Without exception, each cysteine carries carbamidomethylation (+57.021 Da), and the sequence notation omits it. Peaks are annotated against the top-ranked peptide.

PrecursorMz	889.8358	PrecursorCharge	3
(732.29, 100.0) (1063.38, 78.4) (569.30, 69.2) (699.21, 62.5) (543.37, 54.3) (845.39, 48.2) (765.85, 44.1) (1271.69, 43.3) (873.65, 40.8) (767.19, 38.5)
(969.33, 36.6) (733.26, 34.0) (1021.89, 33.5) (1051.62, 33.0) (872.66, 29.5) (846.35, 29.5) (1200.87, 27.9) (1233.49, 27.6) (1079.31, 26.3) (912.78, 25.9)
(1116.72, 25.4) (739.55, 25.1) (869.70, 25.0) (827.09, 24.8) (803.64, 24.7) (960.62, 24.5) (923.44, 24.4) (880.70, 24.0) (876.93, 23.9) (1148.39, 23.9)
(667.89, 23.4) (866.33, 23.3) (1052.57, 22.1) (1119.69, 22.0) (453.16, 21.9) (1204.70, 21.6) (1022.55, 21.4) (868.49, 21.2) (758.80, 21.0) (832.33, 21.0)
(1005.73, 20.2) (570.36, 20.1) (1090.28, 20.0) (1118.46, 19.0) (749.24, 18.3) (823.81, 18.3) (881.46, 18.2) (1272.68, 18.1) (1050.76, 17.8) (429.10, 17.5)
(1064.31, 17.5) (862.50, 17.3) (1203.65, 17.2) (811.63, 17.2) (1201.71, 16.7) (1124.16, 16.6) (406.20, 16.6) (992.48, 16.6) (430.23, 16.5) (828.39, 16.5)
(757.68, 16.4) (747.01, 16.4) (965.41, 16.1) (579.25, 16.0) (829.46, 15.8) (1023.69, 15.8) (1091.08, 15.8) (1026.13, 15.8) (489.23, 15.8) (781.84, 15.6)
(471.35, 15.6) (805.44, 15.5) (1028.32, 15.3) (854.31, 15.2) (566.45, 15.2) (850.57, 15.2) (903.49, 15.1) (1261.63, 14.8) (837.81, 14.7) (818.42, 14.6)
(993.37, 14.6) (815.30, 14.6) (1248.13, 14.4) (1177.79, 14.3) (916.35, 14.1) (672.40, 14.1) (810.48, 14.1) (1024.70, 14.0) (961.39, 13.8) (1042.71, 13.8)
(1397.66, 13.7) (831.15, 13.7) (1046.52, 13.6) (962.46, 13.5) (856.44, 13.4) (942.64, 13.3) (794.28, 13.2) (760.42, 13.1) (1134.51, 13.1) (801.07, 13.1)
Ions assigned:
y5	543.37
y9	1022.55
y12^2+	699.21
y13^2+	767.19
y15^2+	873.65
y18^2+	1051.62
b4	453.16
b5	566.45
b11	1271.69
b17^2+	1005.73
b18^2+	1063.38
b19^2+	1119.69
b20^2+	1148.39
b20^3+	765.85
b21^2+	1204.70
b7-H2O	805.44
y9 13C	1023.69
b11 13C	1272.68
Top hit: (pyro)-QLVEIEKVVLHPNYHQVDIGLIK (very high, 99%)
Mods: cyclisation to pyroglutamate on the N-terminus; Elemental formula: C124H199N31O34; Calculated monoisotopic mass: 2666.4796 Da; Precursor error: +2.2 ppm; Organism: Homo sapiens; Neutral mass: 2666.486 Da; Order not fixed by the main ion series: Q1-E4, E6-V8, V9-L10, P12-Y14, H15-V17, I22-K23

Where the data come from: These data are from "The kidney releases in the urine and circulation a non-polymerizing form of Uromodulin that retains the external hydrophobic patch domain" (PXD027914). In terms of species, the sample is from Homo sapiens. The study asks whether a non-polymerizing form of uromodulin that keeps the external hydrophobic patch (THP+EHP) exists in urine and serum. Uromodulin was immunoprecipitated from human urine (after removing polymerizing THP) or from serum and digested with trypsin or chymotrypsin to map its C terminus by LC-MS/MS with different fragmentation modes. Recorded for this sample: method: Orbitrap Fusion Lumos, trypsin digest, CID. Proteins were cut into peptides with trypsin. The data were collected using CID fragmentation. Expect fragment mass errors of up to 0.5 m/z.